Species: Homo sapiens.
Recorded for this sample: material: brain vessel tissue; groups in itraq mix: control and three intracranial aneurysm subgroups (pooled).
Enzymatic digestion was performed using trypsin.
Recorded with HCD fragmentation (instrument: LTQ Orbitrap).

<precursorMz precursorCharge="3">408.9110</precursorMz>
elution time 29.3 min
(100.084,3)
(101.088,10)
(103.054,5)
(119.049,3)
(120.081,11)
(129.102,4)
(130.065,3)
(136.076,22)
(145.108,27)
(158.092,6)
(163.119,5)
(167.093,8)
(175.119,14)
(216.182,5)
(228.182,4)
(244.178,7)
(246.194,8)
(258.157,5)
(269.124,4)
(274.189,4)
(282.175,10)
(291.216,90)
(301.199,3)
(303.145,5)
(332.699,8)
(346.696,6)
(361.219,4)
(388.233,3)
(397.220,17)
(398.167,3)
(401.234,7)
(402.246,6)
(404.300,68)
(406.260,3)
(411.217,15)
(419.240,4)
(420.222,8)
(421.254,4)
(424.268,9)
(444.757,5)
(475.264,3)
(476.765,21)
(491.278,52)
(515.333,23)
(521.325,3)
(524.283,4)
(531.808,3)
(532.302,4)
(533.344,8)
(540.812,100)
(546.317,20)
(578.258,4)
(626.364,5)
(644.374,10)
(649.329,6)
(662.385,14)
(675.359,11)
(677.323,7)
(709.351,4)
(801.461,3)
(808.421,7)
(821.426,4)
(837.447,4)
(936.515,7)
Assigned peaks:
- y1 +K(itraq4), 291.216
- y2 +L, 404.300
- y3 +E, 533.344
- y4 +E, 662.385
- y6(2+) +YR, 491.278
- b1 +(itraq4)-V, 244.178
- b3(2+) +YR, 282.175
- b4(2+) +E, 346.696
- b5 +E, 821.426
- b5(2+), 411.217
- y1-NH3, 274.189
- y3-H2O, 515.333
- y4-H2O, 644.374
- y5-NH3, 801.461
- y5-NH3(2+), 401.234
- b3-NH3, 546.317
- b4-NH3, 675.359
- a1, 216.182
- internal-YREE, 578.258
- Y immonium, 136.076
- whole tag, 145.108
Match: (itraq4)-VYREELK(itraq4) (confidence 0.98)
Chemical formula: C50[13C]6H93N13[15N]2O15
Monoisotopic mass: 1223.7118 Da
Explained intensity: 54%
Protein match: Annexin A1 (ANXA1, P04083)
Species: Homo sapiens
Precursor neutral mass: 1223.711 Da